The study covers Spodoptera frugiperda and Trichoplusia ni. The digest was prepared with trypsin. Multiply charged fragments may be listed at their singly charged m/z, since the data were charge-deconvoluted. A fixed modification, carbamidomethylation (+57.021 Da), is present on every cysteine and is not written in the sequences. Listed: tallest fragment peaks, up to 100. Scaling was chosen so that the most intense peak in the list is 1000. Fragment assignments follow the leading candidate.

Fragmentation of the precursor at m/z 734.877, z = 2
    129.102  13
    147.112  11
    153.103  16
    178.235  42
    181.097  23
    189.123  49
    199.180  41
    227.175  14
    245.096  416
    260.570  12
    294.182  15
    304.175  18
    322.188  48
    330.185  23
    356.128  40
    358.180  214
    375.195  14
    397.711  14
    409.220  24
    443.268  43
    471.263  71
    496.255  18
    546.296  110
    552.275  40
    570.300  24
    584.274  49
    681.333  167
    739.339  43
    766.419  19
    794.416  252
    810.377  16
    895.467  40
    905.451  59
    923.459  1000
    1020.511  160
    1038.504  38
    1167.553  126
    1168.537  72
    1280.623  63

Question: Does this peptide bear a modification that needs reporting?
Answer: Yes, record oxidation on M11.

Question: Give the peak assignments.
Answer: 189.123 y2, 546.296 y5, 322.188 b3, 409.220 b4, 496.255 b5, 681.333 b7, 794.416 b8, 397.711 b8++, 923.459 b9, 1020.511 b10, 1167.553 b11, 584.274 b11++, 1280.623 b12, 304.175 b3-H2O, 905.451 b9-H2O, 766.419 a8, 895.467 a9, 199.180 int LI-CO, 227.175 int LI, 245.096 int PM[+15.9949], 358.180 int PM[+15.9949]L, 471.263 int PM[+15.9949]LI

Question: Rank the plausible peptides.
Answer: ALHSSGQLEPM[+15.9949]LIG
Confidence: very strong, 99%

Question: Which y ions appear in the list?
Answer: y2 and y5.

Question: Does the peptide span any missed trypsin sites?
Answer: Count: 0.

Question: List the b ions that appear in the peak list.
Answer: b3, b4, b5, b7, b8, b9, b10, b11 and b12.

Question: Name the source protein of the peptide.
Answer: Glutaredoxin-2, mitochondrial (LOC113492949, A0A7E5VE04, Trichoplusia ni), residues 102 to 115.